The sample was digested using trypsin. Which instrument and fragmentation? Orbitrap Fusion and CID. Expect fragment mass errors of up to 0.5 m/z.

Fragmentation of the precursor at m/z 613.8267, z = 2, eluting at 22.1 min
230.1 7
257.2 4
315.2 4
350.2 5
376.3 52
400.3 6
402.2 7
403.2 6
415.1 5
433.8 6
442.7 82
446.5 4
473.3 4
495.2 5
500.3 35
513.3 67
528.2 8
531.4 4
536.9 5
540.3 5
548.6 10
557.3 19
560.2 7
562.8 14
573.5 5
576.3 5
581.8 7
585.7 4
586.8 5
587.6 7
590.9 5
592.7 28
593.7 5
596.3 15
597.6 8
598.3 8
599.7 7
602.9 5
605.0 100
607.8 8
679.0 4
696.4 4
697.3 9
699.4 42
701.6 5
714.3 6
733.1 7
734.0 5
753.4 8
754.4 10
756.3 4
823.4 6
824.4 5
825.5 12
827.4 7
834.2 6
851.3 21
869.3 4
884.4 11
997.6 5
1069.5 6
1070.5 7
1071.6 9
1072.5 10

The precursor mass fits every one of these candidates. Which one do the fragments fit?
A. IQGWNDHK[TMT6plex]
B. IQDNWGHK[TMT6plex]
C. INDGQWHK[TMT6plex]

C fits best.

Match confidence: almost certain
Ion assignments:
m/z 605.0: prec-H2O^2
m/z 442.7: y5^2
m/z 513.3: y2
m/z 376.3: y1
m/z 699.4: y3
m/z 500.3: y6^2
m/z 851.3: b7
m/z 557.3: y7^2
m/z 884.4: y5
m/z 697.3: b6-NH3
m/z 528.2: b5
m/z 827.4: y4
m/z 400.3: b4
m/z 714.3: b6
m/z 495.2: y2-H2O
m/z 315.2: a3